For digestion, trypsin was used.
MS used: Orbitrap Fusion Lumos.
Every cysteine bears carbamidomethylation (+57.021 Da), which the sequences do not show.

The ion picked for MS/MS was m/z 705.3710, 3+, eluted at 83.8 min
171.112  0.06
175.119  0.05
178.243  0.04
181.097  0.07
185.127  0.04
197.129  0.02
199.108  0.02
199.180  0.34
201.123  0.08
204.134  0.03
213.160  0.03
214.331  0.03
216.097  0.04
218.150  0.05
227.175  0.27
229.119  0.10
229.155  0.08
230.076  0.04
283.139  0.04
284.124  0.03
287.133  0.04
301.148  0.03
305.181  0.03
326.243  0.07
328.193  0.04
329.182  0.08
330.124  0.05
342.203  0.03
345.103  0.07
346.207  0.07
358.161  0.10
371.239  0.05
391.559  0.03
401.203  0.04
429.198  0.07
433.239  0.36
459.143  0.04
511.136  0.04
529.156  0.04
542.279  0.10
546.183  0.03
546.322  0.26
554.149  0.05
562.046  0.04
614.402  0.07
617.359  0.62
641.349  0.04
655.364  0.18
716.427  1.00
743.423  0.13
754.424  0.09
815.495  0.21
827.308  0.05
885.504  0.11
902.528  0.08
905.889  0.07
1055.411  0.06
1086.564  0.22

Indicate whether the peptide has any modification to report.
No, nothing to report.

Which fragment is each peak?
y2 (218.15) | y3 (346.21) | y4 (433.24) | y5 (546.32) | y6 (617.36) | y7 (716.43) | y8 (815.50) | y9 (902.53) | b2 (227.18) | b3 (326.24) | b6 (655.36) | y2-NH3 (201.12) | y3-NH3 (329.18) | y9-NH3 (885.50) | a2 (199.18) | int(AV) (171.11) | int(AL) (185.13) | int(LV) (213.16) | int(SQ) (216.10) | int(VE) (229.12) | int(ND) (230.08) | int(NSV-H2O) (283.14) | int(SQA) (287.13) | int(NSV) (301.15) | int(LVE) (342.20) | int(NDD) (345.10) | int(VEE) (358.16) | int(VEEA) (429.20) | int(NDDN) (459.14)

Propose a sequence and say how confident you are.
LLVEEAVNDDNSVVALSQAK [high]

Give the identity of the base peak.
m/z 716.427, ion y7, the last 7 residues (VALSQAK), charge 1+.

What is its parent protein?
vesicle-fusing ATPase (g.33292, A0A1B6FUT9, Cuerna arida), residues 24 to 43.

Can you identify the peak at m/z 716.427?
The ion observed at m/z 716.427 is y7. It represents the last 7 residues (VALSQAK), charge 1+.

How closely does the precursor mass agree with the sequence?
With a calculated m/z of 705.3707, the error comes to +0.4 ppm.